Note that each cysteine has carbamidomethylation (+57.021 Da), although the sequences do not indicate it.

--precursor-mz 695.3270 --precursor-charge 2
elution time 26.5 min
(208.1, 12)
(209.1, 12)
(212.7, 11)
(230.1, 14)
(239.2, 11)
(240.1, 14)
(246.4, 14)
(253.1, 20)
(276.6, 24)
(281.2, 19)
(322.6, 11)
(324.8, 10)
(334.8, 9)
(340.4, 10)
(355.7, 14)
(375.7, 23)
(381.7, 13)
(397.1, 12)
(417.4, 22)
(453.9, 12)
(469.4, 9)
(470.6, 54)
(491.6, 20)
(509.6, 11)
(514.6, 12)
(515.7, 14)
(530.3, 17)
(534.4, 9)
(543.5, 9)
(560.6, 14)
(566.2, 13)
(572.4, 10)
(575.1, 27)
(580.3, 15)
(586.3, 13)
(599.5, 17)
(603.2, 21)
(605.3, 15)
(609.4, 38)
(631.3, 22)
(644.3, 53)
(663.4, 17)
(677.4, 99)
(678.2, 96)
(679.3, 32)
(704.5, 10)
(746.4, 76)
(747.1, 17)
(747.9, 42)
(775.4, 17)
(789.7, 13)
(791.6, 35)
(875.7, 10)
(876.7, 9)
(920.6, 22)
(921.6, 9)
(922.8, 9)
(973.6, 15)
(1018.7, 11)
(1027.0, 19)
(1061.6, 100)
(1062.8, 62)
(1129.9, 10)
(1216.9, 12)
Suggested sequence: DNVWEFEPTPR (prob. 99%)
PTMs: none | Formula: C63H88N16O20 | Theoretical neutral mass: 1388.6361 Da | Cleavages seen: 6 of 10 | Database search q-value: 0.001 | Protein match: Aminopeptidase N (pepN, Q11010) | Residues: 173-183 | Organism: Streptomyces lividans | Neutral mass: 1388.639 Da
Matched peaks: 1061.6 (y8+), 746.4 (y6+), 470.6 (y4+), 644.3 (b5+), 791.6 (b6+), 920.6 (b7+), 599.5 (y5+), 230.1 (b2+), 875.7 (y7+), 921.6 (b7+ iso1)

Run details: This sample is of Streptomyces lividans TK24 origin. Culture supernatant filtered, proteins precipitated with TCA/acetone; in-solution digestion (MM, MMCAS) or in-gel digestion (NB, Ph); peptides analysed on Orbitrap Q Exactive / LTQ Orbitrap Velos. Sample details: strain: TK24; material: culture supernatant (secretome); medium: minimal medium; time: late-log exponential phase; method: in-solution digestion. Proteolytic enzyme: trypsin. Precursors were fragmented using CID. MS2 resolution: low (0.5 m/z tolerance).